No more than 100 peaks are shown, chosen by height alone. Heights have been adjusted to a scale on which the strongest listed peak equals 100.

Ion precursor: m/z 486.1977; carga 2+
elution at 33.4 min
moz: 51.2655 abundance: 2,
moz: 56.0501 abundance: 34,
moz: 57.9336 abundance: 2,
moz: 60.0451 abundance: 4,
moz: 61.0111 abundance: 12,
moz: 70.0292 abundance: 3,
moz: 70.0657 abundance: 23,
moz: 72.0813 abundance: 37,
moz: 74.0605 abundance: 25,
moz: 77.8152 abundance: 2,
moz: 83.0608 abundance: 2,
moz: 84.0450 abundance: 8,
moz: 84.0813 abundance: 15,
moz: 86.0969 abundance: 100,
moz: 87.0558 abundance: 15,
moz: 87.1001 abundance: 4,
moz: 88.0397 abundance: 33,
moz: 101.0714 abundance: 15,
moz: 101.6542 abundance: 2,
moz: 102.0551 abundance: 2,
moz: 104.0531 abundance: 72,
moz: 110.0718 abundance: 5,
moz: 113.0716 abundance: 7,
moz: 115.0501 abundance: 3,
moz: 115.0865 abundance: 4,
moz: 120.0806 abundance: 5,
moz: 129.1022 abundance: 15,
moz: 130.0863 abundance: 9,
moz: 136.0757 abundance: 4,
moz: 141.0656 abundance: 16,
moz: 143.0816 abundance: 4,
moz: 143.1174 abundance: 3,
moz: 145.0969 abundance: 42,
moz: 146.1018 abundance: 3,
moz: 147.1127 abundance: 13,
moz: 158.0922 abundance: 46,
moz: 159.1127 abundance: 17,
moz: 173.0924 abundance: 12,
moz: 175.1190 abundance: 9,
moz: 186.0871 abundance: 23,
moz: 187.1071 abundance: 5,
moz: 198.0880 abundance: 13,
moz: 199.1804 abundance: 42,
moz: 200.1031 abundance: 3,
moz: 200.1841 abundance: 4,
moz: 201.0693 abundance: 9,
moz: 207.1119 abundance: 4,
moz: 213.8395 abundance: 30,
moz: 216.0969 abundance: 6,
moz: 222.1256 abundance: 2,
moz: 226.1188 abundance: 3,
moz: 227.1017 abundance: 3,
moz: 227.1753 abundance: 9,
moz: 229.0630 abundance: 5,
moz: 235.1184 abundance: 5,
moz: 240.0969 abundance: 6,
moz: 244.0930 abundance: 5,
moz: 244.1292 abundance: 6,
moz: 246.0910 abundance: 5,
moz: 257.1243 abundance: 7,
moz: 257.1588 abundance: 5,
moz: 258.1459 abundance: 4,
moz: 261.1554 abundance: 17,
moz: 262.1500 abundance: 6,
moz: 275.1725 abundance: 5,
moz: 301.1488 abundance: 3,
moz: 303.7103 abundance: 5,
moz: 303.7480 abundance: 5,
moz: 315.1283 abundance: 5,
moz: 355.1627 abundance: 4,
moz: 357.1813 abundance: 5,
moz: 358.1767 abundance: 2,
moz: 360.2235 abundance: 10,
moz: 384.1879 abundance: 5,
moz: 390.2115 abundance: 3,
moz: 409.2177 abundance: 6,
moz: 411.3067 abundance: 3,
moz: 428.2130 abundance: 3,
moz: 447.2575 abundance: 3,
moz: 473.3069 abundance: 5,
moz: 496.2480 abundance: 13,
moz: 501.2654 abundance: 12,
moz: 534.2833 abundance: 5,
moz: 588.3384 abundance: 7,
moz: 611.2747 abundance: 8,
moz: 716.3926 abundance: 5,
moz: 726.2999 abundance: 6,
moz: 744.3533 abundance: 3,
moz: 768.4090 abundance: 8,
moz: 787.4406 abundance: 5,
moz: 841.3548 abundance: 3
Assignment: MNDDSFSR (confidence 99%)
Modified residues: none
Error: -0.6 ppm
Explained intensity: 23%
Bond coverage: 6 of 7
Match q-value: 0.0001
Observed mass: 970.381 Da
Order taken from the database: M1-N2
Ions assigned: 175.1190 [y1], 262.1500 [y2], 409.2177 [y3], 496.2480 [y4], 611.2747 [y5], 726.2999 [y6], 246.0910 [b2], 158.0922 [y1-NH3], 229.0630 [b2-NH3], 60.0451 [imm. S], 87.0558 [imm. N], 88.0397 [imm. D], 104.0531 [imm. M], 120.0806 [imm. F]

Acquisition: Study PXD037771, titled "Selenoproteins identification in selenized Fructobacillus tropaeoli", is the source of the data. Sample organism: Fructobacillus tropaeoli. Experimental condition: strain: CRL 2034; material: cell-free extract; medium: MRSf; time: 24 h growth; extract: size-exclusion chromatography selenium peak fraction, trypsin digest. Enzyme: trypsin. Spectra from Q Exactive HF, fragmentation method HCD.